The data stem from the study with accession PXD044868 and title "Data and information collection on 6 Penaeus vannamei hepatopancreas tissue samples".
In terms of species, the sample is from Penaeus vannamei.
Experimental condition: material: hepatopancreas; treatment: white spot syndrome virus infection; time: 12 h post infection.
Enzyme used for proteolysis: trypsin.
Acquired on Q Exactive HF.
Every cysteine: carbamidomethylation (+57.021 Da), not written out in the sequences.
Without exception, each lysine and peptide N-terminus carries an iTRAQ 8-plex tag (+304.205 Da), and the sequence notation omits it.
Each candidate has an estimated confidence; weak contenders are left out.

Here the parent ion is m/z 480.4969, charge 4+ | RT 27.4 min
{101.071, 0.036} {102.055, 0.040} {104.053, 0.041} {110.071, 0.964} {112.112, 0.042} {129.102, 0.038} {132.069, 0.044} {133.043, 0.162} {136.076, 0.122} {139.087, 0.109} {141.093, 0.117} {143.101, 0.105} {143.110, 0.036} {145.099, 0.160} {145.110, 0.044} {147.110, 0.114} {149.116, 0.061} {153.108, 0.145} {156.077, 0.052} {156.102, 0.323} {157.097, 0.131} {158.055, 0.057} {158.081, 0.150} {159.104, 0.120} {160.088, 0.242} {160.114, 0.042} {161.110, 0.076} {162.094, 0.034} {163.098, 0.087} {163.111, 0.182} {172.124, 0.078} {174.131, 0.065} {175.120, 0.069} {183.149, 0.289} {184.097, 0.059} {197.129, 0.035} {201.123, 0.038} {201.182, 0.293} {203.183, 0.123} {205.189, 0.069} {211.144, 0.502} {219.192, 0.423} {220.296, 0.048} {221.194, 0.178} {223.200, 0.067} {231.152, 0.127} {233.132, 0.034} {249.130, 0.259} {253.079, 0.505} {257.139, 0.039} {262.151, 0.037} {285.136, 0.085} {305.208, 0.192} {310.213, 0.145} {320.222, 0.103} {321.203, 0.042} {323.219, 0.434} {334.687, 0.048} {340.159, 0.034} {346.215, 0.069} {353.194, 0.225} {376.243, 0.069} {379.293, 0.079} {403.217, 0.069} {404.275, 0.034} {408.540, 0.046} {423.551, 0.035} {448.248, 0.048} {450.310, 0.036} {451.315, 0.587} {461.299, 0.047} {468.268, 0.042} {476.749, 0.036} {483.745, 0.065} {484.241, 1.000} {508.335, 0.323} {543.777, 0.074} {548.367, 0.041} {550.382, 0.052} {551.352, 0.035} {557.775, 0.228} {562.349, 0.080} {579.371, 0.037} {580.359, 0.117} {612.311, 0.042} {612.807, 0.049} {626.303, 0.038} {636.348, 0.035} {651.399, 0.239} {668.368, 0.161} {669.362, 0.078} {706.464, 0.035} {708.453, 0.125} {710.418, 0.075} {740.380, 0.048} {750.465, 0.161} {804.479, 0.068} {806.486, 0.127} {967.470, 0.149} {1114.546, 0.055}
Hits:
- REDFDFHCGK (prob. 99%)
Calculated monoisotopic mass: 1917.9617 Da; Precursor error: -1.7 ppm; Backbone bonds with an ion: 6 of 9; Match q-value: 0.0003; Protein: Putative aminopeptidase W07G4.4 (C7M84_016655, A0A3R7M2D5); Protein positions: 336-345; Observed mass: 1917.958 Da
Peak annotations:
102.055,immonium E
110.071,immonium H
133.043,immonium C(cam)
305.208,intact tag
334.687,y3 2+
353.194,b3 2+
403.217,y4 2+
451.315,y1
476.749,y5 2+
484.241,b5 2+
508.335,y2
557.775,b6 2+
626.303,b7 2+
668.368,y3
967.470,b5
1114.546,b6